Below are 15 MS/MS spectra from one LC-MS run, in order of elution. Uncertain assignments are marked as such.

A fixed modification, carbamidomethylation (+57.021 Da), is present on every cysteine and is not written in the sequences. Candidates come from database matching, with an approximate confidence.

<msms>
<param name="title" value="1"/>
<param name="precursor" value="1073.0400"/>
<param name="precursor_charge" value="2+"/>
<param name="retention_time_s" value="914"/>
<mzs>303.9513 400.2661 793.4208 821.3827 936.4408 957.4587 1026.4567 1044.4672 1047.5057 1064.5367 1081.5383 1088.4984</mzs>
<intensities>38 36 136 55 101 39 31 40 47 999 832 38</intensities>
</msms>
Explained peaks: nothing assigned
Proposed sequence: no reliable match

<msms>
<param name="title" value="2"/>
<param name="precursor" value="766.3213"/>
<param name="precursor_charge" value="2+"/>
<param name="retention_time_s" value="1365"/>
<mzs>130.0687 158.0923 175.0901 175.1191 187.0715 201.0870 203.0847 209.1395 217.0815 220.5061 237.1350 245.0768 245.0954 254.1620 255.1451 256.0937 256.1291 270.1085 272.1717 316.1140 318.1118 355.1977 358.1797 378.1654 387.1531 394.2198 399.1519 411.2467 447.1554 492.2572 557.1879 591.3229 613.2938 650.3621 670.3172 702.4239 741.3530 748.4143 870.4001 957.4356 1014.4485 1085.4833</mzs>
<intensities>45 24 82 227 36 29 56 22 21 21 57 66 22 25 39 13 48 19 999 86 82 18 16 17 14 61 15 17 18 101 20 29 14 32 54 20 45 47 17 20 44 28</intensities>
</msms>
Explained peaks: y1 (175.12), y2 (272.17), y5 (613.29), y6 (670.32), y7 (741.35), y8 (870.40), y9 (957.44), y10 (1014.45), y11 (1085.48), b2 (203.08), b3 (318.11), b4 (447.16), y1-NH3 (158.09), y2-H2O (254.16), y2-NH3 (255.15), a2 (175.09), int AD (187.07), int EA (201.09), int SE (217.08), int DE (245.08), int ADE (316.11), int ADEA (387.15), int GPED (399.15)
Proposed sequence: MADEAGSEAGPEDPR (99%)

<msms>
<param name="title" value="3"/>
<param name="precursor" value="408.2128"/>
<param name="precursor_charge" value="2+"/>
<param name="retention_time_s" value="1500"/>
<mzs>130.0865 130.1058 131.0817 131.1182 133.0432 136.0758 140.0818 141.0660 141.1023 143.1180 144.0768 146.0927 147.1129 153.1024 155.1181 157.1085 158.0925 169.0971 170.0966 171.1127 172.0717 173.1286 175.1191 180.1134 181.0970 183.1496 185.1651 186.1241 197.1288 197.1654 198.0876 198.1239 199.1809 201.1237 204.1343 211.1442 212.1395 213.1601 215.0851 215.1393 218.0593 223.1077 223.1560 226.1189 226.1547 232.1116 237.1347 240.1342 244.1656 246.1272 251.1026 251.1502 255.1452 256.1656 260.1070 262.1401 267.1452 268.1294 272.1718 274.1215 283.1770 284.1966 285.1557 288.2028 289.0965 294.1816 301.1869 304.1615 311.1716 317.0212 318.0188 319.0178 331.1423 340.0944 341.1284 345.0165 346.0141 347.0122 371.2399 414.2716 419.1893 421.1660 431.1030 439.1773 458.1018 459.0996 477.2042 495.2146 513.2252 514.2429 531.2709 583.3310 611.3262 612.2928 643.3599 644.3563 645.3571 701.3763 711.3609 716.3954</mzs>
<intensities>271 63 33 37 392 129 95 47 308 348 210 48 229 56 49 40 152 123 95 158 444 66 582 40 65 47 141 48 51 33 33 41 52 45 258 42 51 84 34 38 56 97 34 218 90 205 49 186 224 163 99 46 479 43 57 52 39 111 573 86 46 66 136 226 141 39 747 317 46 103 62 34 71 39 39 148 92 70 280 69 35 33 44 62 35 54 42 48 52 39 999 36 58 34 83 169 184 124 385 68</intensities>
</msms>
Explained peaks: y1 (175.12), y2 (272.17), y3 (371.24), y4 (531.27), y5 (644.36), y6 (701.38), b2 (172.07), b3 (285.16), y1-H2O (157.11), y1-NH3 (158.09), y2-NH3 (255.15), y4-NH3 (514.24), b3-H2O (267.15), b3-NH3 (268.13), a2 (144.08), int GLC (331.14), C(cam) immonium (133.04)
Proposed sequence: NGLCVPR (99%)

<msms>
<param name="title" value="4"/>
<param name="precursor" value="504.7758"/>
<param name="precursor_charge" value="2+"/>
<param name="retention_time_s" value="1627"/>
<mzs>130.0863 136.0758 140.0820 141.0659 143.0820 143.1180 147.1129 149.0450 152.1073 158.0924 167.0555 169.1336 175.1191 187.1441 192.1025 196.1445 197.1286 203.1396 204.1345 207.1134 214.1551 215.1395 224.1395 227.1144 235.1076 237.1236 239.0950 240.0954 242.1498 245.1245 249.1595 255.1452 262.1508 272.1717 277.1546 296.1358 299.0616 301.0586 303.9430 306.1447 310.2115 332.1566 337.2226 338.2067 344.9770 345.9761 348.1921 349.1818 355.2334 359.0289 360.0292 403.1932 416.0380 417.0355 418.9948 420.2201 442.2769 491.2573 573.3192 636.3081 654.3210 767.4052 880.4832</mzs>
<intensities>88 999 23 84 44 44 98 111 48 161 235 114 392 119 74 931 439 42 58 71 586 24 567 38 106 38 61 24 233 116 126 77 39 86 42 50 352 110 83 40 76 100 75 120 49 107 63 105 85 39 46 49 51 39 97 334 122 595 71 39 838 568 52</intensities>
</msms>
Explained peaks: y1 (175.12), y2 (262.15), y3 (349.18), y4 (420.22), y5 (491.26), y6 (654.32), y7 (767.41), y8 (880.48), b2 (242.15), b3 (355.23), y1-NH3 (158.09), y2-NH3 (245.12), y3-NH3 (332.16), y4-NH3 (403.19), y5-H2O²⁺ (237.12), y6-H2O (636.31), b2-H2O (224.14), b3-H2O (337.22), b3-NH3 (338.21), a2 (214.16), int AA (143.08), int YA-CO (207.11), int YA (235.11), int IY-CO (249.16), int IY (277.15), int YAA (306.14), int IYA (348.19), Y immonium (136.08)
Proposed sequence: QLIYAASSR (99%)

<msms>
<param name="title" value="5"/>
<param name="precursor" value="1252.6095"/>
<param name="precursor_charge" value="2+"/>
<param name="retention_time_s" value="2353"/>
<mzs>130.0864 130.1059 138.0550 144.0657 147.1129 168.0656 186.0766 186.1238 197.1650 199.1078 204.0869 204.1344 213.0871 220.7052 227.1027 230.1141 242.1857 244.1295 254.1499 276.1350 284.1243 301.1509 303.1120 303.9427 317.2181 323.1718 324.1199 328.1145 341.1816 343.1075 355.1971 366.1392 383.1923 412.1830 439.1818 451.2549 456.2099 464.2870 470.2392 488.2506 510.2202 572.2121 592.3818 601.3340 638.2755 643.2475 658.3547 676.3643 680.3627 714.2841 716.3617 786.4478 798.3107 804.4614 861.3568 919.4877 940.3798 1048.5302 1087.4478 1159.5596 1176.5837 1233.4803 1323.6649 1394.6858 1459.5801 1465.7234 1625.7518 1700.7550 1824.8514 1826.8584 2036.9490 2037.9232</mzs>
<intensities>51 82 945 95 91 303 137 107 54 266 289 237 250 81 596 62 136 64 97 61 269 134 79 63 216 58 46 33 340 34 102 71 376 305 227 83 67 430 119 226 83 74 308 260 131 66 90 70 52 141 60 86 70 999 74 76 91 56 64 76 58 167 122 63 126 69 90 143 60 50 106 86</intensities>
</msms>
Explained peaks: y1 (147.11), y2 (204.13), y3 (317.22), y4 (464.29), y5 (592.38), y7 (804.46), y8 (919.49), y9 (1048.53), y10 (1176.58), y11 (1323.66), y12 (1394.69), y13 (1465.72), y14 (1625.75), y16 (1824.85), y18 (2036.95), b2 (242.19), b6 (680.36), b15 (1700.76), y1-NH3 (130.09), y2-H2O (186.12), y7-H2O (786.45), y10-NH3 (1159.56), b4-NH3 (451.25), int PDA (284.12), int CAA (303.11), int DPD (328.11), int PDK (341.18), int KPE (355.20), int PDAQ (412.18), int PEPD (439.18), int DPDK (456.21), int PDKF (488.25), int PEPDA (510.22), int PDAQC (572.21), int PDKFL (601.33), int PEPDAQ (638.28), int PDAQCA (643.25), int PDKFLG (658.35)
Proposed sequence: LKPEPDAQCAAFQEDPDKFLGK (99%)

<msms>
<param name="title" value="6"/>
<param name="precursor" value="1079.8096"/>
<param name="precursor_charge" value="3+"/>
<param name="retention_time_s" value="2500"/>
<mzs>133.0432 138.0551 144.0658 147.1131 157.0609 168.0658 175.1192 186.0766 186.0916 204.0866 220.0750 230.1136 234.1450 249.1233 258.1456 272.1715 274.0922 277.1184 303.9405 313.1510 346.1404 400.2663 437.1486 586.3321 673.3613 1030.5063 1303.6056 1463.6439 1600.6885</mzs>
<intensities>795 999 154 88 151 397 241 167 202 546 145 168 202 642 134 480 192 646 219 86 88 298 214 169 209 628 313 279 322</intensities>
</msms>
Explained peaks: y1 (175.12), y2 (272.17), y3 (400.27), y5 (586.33), y6 (673.36), y9 (1030.51), y12 (1303.61), y13 (1463.64), y14 (1600.69), b2 (277.12), b3 (437.15), a2 (249.12), int EK (258.15), C(cam) immonium (133.04)
Proposed sequence: FECSSGLMLDGPTEIHCSADGNWSGEKPR (90%)

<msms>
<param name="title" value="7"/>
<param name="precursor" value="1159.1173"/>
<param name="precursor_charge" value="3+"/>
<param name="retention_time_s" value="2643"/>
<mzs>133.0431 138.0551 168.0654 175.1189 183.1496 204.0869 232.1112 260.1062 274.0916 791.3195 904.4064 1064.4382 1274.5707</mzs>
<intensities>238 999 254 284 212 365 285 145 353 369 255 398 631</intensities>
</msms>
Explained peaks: y1 (175.12), y6 (791.32), y7 (904.41), y8 (1064.44), y10 (1274.57), b2 (260.11), a1 (133.04), a2 (232.11)
Proposed sequence: CVDGQCVCQDGFAGEDCNEPLCLNNCNNR (60%)

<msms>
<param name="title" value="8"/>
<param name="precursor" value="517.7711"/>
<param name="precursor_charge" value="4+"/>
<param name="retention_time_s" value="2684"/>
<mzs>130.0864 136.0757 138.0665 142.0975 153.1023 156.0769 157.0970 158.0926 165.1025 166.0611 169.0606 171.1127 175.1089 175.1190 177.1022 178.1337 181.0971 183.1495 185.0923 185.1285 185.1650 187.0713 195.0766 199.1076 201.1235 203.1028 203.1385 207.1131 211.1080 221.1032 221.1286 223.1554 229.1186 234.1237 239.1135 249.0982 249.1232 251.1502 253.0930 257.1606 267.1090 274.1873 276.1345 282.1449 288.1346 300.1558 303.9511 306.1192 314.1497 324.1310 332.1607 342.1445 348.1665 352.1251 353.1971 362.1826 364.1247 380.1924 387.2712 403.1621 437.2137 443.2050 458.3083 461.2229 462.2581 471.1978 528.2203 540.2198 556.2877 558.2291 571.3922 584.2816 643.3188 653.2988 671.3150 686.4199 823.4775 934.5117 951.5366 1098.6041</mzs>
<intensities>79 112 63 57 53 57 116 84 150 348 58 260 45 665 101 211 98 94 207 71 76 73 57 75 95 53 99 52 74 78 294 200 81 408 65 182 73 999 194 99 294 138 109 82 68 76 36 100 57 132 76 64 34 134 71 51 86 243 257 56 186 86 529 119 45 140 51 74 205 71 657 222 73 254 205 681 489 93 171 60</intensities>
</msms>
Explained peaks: y1 (175.12), y2 (274.19), y3 (387.27), y4 (458.31), y5 (571.39), y6 (686.42), y7 (823.48), y8 (951.54), y9 (1098.60), b2 (251.15), b3 (380.19), b4 (437.21), b5 (584.28), b6 (671.32), y1-NH3 (158.09), y2-NH3 (257.16), y8-NH3 (934.51), b3-H2O (362.18), b6-H2O (653.30), a2 (223.16), a5 (556.29), a6 (643.32), int SP-CO (157.10), int EG-H2O (169.06), int PT-CO (171.11), int TT-CO (175.11), int PT-H2O (181.10), int SP (185.09), int LA (185.13), int EG (187.07), int PT (199.11), int DL-CO (201.12), int TT (203.10), int TF-CO (221.13), int DL (229.12), int HE-CO (239.11), int HE-H2O (249.10), int TF (249.12), int HD (253.09), int HE (267.11), int FQ (276.13), int PTT-H2O (282.14), int PTT (300.16), int HEG-H2O (306.12), int FSP-H2O (314.15), int HEG (324.13), int FSP (332.16), int HEGF (471.20), int FQHD (528.22)
Proposed sequence: LHEGFSPTTFQHDLALVR (99%)

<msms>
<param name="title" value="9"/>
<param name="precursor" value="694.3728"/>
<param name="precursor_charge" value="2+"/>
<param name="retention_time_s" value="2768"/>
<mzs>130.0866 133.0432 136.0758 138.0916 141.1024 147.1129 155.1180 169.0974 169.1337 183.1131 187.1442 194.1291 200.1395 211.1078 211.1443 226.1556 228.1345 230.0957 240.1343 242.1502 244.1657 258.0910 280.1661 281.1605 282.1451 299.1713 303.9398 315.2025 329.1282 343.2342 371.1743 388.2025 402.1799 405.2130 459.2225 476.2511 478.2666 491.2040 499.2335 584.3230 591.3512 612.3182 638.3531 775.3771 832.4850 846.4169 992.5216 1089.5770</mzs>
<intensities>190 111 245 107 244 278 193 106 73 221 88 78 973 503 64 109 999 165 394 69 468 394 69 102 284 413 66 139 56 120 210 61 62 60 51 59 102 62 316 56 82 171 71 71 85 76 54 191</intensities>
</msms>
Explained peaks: y1 (147.11), y2 (244.17), y3 (315.20), y4 (478.27), y5 (591.35), y7 (832.49), y8 (992.52), y9 (1089.58), b2 (228.13), b3 (299.17), y1-NH3 (130.09), y2-H2O (226.16), b2-NH3 (211.11), b3-H2O (281.16), b3-NH3 (282.15), a2 (200.14), int AP-CO (141.10), int AP (169.10), int PC-CO (230.10), int LQ (242.15), int PC (258.09), int APC (329.13), int PCL (371.17), int CLQ (402.18), int QLY (405.21), int QLYA (476.25), int PCLQ (499.23), int PCLQL (612.32), int PCLQLY (775.38), C(cam) immonium (133.04), Y immonium (136.08)
Proposed sequence: NLAPCLQLYAPK (99%)

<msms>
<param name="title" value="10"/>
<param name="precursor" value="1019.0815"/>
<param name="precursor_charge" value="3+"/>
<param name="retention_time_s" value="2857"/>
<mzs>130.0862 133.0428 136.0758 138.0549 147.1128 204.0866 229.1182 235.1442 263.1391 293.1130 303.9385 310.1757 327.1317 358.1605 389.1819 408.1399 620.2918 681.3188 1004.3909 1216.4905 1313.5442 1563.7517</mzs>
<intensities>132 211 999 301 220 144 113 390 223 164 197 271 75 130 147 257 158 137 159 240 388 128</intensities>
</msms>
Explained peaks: y1 (147.11), y2 (310.18), y6 (681.32), y10 (1216.49), y11 (1313.54), b2 (263.14), b5 (620.29), y1-NH3 (130.09), a2 (235.14), int DL (229.12), int YE (293.11), int EDL (358.16), int YED (408.14), C(cam) immonium (133.04), Y immonium (136.08)
Proposed sequence: VYEDLLEECCSTENPPDCYGNAEYK (90%)

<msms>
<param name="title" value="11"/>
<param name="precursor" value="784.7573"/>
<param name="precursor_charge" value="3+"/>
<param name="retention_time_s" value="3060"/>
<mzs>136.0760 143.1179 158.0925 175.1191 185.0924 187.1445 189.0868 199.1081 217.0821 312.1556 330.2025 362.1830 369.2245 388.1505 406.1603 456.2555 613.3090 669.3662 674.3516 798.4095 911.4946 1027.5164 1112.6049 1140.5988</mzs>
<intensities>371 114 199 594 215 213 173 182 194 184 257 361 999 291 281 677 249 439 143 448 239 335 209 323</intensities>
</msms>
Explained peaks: y1 (175.12), y3 (369.22), y4 (456.26), y6 (669.37), y7 (798.41), y8 (911.49), b2 (217.08), b6 (674.35), b10 (1027.52), b11 (1140.60), y1-NH3 (158.09), b3-H2O (312.16), a2 (189.09), a11 (1112.60), int SP (185.09)
Proposed sequence: DTLTSRPAQGIVTTLENVSPPR (90%)

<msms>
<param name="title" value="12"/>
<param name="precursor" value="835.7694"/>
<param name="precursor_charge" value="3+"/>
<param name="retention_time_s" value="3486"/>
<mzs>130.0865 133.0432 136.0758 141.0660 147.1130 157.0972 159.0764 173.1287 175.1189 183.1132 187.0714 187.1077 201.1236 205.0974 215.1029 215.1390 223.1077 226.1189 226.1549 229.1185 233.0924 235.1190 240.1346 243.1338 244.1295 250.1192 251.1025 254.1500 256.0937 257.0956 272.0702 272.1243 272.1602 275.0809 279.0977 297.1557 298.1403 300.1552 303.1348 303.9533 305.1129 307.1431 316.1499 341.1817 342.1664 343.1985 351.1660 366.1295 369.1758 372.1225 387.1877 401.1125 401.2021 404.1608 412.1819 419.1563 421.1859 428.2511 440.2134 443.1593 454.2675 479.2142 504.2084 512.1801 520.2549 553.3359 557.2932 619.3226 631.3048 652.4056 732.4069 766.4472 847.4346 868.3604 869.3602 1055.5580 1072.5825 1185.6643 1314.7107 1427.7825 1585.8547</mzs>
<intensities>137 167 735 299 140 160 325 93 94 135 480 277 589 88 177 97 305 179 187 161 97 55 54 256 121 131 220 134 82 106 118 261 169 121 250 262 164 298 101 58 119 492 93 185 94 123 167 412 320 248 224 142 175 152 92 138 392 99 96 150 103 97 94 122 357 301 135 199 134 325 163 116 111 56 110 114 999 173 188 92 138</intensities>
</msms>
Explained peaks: y1 (147.11), y2 (307.14), y3 (421.19), y4 (520.25), y5 (619.32), y6 (732.41), y7 (847.43), y9 (1072.58), y10 (1185.66), y11 (1314.71), y12 (1427.78), y14 (1585.85), b2 (187.07), b3 (300.16), b4 (387.19), y1-NH3 (130.09), y3-NH3 (404.16), y9-NH3 (1055.56), b4-H2O (369.18), a2 (159.08), a3 (272.16), int VG (157.10), int LS-CO (173.13), int LS-H2O (183.11), int VS (187.11), int LS (201.12), int DV (215.10), int LE-CO (215.14), int SY-CO (223.11), int PK (226.15), int DL (229.12), int SY-H2O (233.09), int LE (243.13), int KD (244.13), int SY (251.10), int DVG (272.12), int NC (275.08), int YD (279.10), int DLS-H2O (298.14), int DLS (316.15), int PKD (341.18), int VGVS (343.20), int SYD (366.13), int SALE (401.20), int IPKD (454.27), int DLSY (479.21), int PKDIV (553.34), int PKDIVV (652.41), C(cam) immonium (133.04), Y immonium (136.08)
Proposed sequence: ADLSYDVGVSALEIPKDIVVNCK (99%)

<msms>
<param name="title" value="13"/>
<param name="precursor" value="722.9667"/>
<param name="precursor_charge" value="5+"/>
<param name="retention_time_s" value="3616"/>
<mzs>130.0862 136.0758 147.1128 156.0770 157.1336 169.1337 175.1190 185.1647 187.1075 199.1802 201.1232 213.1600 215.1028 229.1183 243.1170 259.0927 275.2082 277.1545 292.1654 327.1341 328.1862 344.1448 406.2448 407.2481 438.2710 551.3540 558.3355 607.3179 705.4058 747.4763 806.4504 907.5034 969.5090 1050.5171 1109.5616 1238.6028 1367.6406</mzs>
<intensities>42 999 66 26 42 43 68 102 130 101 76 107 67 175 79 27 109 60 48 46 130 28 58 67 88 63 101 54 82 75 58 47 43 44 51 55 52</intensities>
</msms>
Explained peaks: y1 (147.11), y2 (275.21), y3 (438.27), y4 (551.35), y6 (747.48), y7 (907.50), y9 (1109.56), y10 (1238.60), y11 (1367.64), b6 (607.32), b10 (1050.52), y1-NH3 (130.09), a2 (157.13), int LV-CO (185.16), int VD-CO (187.11), int LD-CO (201.12), int LV (213.16), int VD (215.10), int LD (229.12), int EE (259.09), int YL (277.15), int YK (292.17), int YY (327.13), int VLD (328.19), int DVE (344.14), Y immonium (136.08)
Proposed sequence: IADAHVDKAESAAVYYLVLDVEESDCPVLYKK (90%)

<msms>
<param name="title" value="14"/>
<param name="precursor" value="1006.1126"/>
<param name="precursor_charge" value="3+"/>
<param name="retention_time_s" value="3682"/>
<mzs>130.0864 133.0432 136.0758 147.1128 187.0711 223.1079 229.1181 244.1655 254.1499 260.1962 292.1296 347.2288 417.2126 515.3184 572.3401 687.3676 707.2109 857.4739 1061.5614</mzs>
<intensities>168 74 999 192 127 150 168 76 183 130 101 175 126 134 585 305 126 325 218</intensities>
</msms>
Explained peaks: y1 (147.11), y2 (260.20), y3 (347.23), y5 (515.32), y6 (572.34), y7 (687.37), y9 (857.47), y11 (1061.56), b2 (229.12), y1-NH3 (130.09), int GE (187.07), int YQ (292.13), C(cam) immonium (133.04), Y immonium (136.08)
Proposed sequence: LDSYQYGEEVMYSCTEGFGIDGPASIK (90%)

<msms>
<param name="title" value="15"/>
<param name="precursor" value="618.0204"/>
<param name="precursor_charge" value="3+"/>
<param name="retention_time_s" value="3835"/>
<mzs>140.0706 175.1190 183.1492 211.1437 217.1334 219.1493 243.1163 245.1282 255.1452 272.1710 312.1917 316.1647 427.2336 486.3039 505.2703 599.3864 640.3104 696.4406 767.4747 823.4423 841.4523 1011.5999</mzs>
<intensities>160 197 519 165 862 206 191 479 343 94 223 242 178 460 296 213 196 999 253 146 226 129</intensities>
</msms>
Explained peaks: y1 (175.12), y2 (272.17), y4 (486.30), y5 (599.39), y6 (696.44), y7 (767.47), y9 (1011.60), b8 (841.45), y2-NH3 (255.15), b6-NH3 (640.31), b8-H2O (823.44), int PI-CO (183.15), int PI (211.14), int PF-CO (217.13), int PF (245.13), int PIT (312.19), int APF (316.16)
Proposed sequence: QPFVQGLAPFAPITLPR (90%)

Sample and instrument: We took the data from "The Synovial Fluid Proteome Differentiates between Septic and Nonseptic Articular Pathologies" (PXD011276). Species of origin: Equus caballus. Synovial fluid treated with hyaluronidase, low-abundance proteins enriched with ProteoMiner beads, on-bead trypsin digestion with RapiGest; nano-LC C18 2 h gradient, Q Exactive HF positive DDA top12 HCD; Progenesis QI label-free quantification. Conditions of this sample: material: synovial fluid; health: osteochondrosis; extract: ProteoMiner low-abundance protein enrichment, on-bead tryptic digest. Proteolysis was carried out with trypsin.